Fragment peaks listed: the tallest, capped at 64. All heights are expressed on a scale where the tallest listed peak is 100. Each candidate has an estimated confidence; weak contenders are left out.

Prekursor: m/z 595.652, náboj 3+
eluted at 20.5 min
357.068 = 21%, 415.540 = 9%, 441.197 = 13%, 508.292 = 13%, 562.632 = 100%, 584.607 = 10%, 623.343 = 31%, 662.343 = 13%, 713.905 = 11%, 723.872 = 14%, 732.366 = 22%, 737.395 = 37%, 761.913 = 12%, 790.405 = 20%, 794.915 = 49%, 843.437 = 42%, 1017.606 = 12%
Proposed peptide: VPDEVIDKVQEEKTR (prob. 99%)
Theoretical neutral mass: 1783.9316 Da; Species: Arabidopsis thaliana; Precursor neutral mass: 1783.934 Da; Residues the ladder does not order: I6-V9, E11-R15
What each peak is: {"y13^2+": 794.915, "y14^2+": 843.437, "y12^2+": 737.395, "y10^2+": 623.343, "y6": 790.405, "y5": 662.343, "b4": 441.197}

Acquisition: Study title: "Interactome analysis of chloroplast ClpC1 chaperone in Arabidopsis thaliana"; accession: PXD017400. The sample was taken from Arabidopsis thaliana. Peptides were produced with trypsin as the protease. Note that the instrument was Q Exactive.